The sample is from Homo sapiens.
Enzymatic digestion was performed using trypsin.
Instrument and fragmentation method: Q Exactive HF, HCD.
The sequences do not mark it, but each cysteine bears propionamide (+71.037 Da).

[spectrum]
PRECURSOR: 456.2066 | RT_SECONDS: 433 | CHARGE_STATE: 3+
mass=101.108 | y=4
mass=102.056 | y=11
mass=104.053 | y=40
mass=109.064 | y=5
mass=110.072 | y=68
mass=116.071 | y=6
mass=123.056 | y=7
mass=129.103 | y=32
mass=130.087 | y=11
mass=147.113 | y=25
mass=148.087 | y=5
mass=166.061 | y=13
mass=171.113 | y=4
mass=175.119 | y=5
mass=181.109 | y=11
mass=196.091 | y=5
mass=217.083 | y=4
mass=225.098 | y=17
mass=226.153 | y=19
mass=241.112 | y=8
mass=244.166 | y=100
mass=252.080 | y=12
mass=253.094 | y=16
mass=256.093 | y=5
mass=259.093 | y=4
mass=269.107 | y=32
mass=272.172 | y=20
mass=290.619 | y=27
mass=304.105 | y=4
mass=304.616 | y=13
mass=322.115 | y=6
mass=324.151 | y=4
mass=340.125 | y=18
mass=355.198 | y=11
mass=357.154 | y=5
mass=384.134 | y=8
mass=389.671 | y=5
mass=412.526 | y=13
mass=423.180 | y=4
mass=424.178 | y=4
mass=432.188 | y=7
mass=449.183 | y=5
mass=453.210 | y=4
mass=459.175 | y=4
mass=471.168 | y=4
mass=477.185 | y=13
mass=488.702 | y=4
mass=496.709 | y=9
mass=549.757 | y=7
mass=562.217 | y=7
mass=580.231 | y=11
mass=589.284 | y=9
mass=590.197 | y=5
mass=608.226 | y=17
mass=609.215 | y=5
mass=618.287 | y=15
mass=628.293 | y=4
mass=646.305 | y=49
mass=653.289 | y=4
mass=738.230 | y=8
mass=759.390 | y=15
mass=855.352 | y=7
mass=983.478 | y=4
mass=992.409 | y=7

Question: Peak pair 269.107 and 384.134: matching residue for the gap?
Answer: The step is 115.027; aspartate (D) has residue mass 115.027 and matches it.

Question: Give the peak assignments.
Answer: imm. K at 101.108 | imm. E at 102.056 | imm. M at 104.053 | imm. H at 110.072 | y_1-H2O at 129.103 | y_1-NH3 at 130.087 | y_1 at 147.113 | LG internal at 171.113 | SE internal at 217.083 | SH internal at 225.098 | y_2-H2O at 226.153 | a_2 at 241.112 | y_2 at 244.166 | HD internal at 253.094 | EE internal at 259.093 | b_2 at 269.107 | b_5(2+) at 304.616 | HDS-H2O internal at 322.115 | HDS internal at 340.125 | y_3-H2O at 355.198 | b_3 at 384.134 | b_7(2+) at 389.671 | y_11(3+) at 412.526 | b_8-H2O(2+) at 424.178 | DSHL internal at 453.210 | b_4 at 471.168 | HDSH internal at 477.185 | b_9-H2O(2+) at 488.702 | y_10(2+) at 549.757 | a_5 at 580.231 | y_5 at 589.284 | b_5 at 608.226 | y_11(2+) at 618.287 | y_6-H2O at 628.293 | y_6 at 646.305 | y_7 at 759.390 | y_9 at 983.478

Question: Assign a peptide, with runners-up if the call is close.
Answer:
1. MHDSHLGSEEPK	0.99